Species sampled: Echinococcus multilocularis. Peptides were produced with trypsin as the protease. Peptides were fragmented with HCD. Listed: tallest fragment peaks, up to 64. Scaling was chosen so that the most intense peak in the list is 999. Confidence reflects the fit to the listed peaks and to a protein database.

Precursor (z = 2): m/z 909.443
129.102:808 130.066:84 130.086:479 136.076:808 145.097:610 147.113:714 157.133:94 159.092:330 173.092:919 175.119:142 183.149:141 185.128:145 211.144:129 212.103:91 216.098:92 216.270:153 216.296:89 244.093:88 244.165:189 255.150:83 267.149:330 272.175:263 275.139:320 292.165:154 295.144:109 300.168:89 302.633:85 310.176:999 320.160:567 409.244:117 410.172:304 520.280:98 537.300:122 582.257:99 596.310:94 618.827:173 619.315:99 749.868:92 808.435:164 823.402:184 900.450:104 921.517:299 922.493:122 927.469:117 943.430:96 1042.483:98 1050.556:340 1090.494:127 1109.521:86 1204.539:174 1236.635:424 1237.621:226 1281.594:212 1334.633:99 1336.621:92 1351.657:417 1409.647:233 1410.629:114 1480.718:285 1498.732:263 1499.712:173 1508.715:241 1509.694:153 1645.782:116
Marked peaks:
m/z 129.102: y1-H2O
m/z 130.086: y1-NH3
m/z 136.076: Imm-Y
m/z 145.097: a2
m/z 147.113: y1
m/z 159.092: Imm-W
m/z 173.092: b2
m/z 216.098: int DQ-CO
m/z 244.093: int DQ
m/z 267.149: int FF-CO
m/z 292.165: a3
m/z 295.144: int FF
m/z 310.176: y2
m/z 320.160: b3
m/z 409.244: y3
m/z 410.172: int FFD
m/z 520.280: y4-NH3
m/z 537.300: y4
m/z 582.257: b5
m/z 618.827: y9 2+
m/z 749.868: y11 2+
m/z 808.435: y6
m/z 823.402: y12 2+
m/z 921.517: y7
m/z 1050.556: y8
m/z 1236.635: y9
m/z 1281.594: b10
m/z 1334.633: y10-NH3
m/z 1351.657: y10
m/z 1409.647: b11
m/z 1480.718: y11-H2O
m/z 1498.732: y11
m/z 1508.715: b12
Proposed peptide: TAFFDWELRDQVYK
Reliability: 99%
Elemental formula: C86H120N20O24
Intensity explained: 73%
Backbone bonds with an ion: 11 of 13
Protein match: Cytochrome b c1 complex subunit 2 (EmuJ_000091700, A0A087VYA3)
Measured neutral mass: 1816.871 Da
Order not fixed by the main ion series: T1-A2, R9-D10